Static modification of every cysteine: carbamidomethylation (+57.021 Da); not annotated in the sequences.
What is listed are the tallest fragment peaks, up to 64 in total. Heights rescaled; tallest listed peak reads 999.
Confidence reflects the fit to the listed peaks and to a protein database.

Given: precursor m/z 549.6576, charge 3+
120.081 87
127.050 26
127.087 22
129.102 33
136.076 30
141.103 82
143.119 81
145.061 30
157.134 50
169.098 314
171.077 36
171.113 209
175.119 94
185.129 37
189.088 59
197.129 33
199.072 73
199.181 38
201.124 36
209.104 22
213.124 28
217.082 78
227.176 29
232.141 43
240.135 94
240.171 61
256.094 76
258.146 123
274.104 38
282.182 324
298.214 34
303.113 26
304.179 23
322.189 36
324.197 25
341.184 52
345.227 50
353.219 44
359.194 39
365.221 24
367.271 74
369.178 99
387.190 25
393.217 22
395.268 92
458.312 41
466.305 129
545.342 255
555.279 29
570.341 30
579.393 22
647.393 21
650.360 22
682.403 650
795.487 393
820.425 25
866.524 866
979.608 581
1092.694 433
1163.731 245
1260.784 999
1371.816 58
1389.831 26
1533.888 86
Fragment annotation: y(1)+ 175.12 | y(2)+ 232.14 | y(3)+ 345.23 | y(4)+ 458.31 | y(5)+ 545.34 | y(6)+ 682.40 | y(7)+ 795.49 | y(8)+ 866.52 | y(9)+ 979.61 | y(10)+ 1092.69 | y(11)+ 1163.73 | y(12)+ 1260.78 | y(13)+ 1389.83 | y(15)+ 1533.89 | b(2)+ 171.11 | b(3)+ 258.15 | b(4)+ 387.19 | b(6)+ 555.28 | y(13)-H2O+ 1371.82 | b(3)-H2O+ 240.14 | b(4)-H2O+ 369.18 | b(7)-H2O+ 650.36 | a(2)+ 143.12 | a(4)+ 359.19 | internal GS-H2O 127.05 | internal PA-CO 141.10 | internal GS 145.06 | internal AL-CO 157.13 | internal PA 169.10 | internal AL 185.13 | internal SE-CO 189.09 | internal SE-H2O 199.07 | internal LI-CO 199.18 | internal SL 201.12 | internal SE 217.08 | internal LI 227.18 | internal GSE-H2O 256.09 | internal GSE 274.10 | internal PAL 282.18 | internal ALI 298.21 | internal ALH 322.19 | internal PALI 395.27 | internal PALIA 466.31 | internal PALIAL 579.39
Matches: {"LGSEPALIALHSLLGR": "99%"}
Modified residues: none; Calculated monoisotopic mass: 1645.9515 Da; Error: -0.3 ppm; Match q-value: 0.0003; From protein: Ribosomal RNA large subunit methyltransferase K/L (rlmKL, A0A7H8UIZ8); Species: Enterobacter cloacae; Order not shown by the fragments: none

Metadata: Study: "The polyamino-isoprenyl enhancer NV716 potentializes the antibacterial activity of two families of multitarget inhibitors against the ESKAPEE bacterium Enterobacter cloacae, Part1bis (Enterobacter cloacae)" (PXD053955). Biological source: Enterobacter cloacae. The peptides result from digestion with trypsin. Tandem mass spectra were obtained on Q Exactive Plus. Fragment peaks have been charge-reduced to 1+ wherever their charge could be determined.